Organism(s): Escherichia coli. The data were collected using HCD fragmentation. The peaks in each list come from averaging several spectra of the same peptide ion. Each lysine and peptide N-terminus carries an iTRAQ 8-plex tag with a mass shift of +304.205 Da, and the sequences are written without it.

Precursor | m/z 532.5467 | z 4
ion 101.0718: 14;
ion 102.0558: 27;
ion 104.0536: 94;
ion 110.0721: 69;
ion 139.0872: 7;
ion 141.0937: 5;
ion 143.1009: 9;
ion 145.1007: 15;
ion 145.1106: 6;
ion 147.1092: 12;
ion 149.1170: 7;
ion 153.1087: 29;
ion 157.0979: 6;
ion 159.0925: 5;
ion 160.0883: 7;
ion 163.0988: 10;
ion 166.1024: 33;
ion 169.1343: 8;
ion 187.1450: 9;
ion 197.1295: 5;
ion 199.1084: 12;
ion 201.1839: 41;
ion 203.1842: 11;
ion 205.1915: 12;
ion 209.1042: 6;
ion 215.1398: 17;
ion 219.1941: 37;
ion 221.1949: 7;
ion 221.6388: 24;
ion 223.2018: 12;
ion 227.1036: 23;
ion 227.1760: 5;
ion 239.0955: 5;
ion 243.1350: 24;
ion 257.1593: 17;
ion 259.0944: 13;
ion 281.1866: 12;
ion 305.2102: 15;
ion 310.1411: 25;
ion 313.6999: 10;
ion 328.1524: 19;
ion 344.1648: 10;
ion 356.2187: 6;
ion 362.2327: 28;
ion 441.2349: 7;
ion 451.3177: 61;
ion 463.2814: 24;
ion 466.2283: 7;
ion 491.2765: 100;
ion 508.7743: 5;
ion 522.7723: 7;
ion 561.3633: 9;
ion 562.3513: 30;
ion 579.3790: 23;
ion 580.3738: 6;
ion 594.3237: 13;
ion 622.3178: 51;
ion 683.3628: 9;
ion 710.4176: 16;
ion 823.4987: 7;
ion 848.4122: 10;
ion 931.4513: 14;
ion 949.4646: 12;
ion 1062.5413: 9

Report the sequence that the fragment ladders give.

Since the precursor at m/z 532.5467 has charge 4+, its neutral mass is 2126.158 Da.

The y ladder begins at 19.018 (water plus a proton) and is read from the C-terminus:
y1 451.3177: +432.2999 = K(+304.21)
y2 579.3790: +128.0613 = Q
y3 710.4176: +131.0386 = M
y4 823.4987: +113.0811 = L/I
Subtract the last y ion from the whole peptide (MH+): 1303.67 = a gap, left open

We read the b series from the N-terminus, starting from a proton (1.007):
b1 362.2327: +361.2254 = G with the terminal +304.21
b2 491.2765: +129.0438 = E
b3 622.3178: +131.0413 = M
b5 848.4122: +226.0944 = perhaps E + P (order unknown)
b6 949.4646: +101.0524 = T
b7 1062.5413: +113.0767 = L/I

Joining the ladders at b 1062.5413 and y 823.4987: 242.13 = perhaps E + L/I (order unknown)

Combined: GEM<226.0944>TL<242.13>LMQK. These steps give only the mass of each gap. Mass does not tell L from I, so L stands for either.

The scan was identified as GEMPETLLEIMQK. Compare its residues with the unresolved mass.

226.0944: PE, 226.095 by calculation
242.13: LE, 242.127 by calculation
The peptide's calculated mass is 2126.158 Da.

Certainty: confident, 99%
Peak identities: 491.28 is b2, 104.05 is imm M, 451.32 is y1, 622.32 is b3, 562.35 is y2-NH3, 362.23 is b1, 102.06 is imm E, 310.14 is int PET-H2O, 463.28 is a2, 243.14 is int LE, 227.10 is int PE, 579.38 is y2, 328.15 is int PET, 215.14 is int TL, 710.42 is y3, 305.21 is tag ion, 931.45 is b6-H2O, 101.07 is imm Q, 594.32 is a3, 949.46 is b6, 199.11 is int PE-CO, 848.41 is b5, 1062.54 is b7, 683.36 is int PETLLE, 187.15 is int TL-CO, 561.36 is y2-H2O, 441.23 is int PETL, 823.50 is y4, 580.37 is y2 isotope, 356.22 is int LLE, 197.13 is int TL-H2O, 227.18 is int LL